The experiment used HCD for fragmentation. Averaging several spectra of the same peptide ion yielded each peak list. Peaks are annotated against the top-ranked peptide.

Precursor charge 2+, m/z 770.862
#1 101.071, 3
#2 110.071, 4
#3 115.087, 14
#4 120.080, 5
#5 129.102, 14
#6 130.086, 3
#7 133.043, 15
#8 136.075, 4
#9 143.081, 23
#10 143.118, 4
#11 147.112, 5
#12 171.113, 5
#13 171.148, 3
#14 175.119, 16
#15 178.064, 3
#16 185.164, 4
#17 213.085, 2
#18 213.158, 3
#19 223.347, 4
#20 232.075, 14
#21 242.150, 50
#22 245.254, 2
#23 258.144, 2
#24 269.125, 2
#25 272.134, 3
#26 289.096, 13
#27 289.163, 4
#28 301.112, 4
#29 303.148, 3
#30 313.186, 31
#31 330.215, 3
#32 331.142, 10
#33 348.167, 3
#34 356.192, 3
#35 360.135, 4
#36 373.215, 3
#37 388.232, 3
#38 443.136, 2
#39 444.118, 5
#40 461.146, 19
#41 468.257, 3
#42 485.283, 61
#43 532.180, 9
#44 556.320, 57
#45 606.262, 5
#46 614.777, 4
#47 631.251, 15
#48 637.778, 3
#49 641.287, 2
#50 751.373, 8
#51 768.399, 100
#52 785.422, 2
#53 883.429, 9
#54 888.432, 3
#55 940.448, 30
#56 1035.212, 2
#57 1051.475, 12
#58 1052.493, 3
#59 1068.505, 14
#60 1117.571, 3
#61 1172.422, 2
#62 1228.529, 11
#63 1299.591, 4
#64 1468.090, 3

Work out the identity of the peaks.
{"y7": 768.40, "y4": 485.28, "y5": 556.32, "b2": 242.15, "b3": 313.19, "y9": 940.45, "b1": 143.08, "int C[Carbamidomethyl]QGD": 461.15, "y1": 175.12, "immonium C(cam)": 133.04, "y10": 1068.51, "a1": 115.09, "int AC[Carbamidomethyl]": 232.08, "int C[Carbamidomethyl]Q": 289.10, "y10-NH3": 1051.48, "y11": 1228.53, "int VAC[Carbamidomethyl]": 331.14, "y8": 883.43, "y7-NH3": 751.37, "y11-NH3++": 606.26, "int VA": 171.11, "y2": 289.16, "y11++": 614.78, "int VA-CO": 143.12, "int QGD": 301.11, "int AC[Carbamidomethyl]Q": 360.14, "y3": 388.23, "immonium Q": 101.07, "y4-NH3": 468.26, "y10-NH3 isotope": 1052.49, "y2-NH3": 272.13, "int DP": 213.09}

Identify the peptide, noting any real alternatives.
[Carbamyl]-VVAC[Carbamidomethyl]QGDPDAPVNR (0.99)

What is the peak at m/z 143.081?
Peak at m/z 143.081, assigned b1: the first residue (V), charge 1+.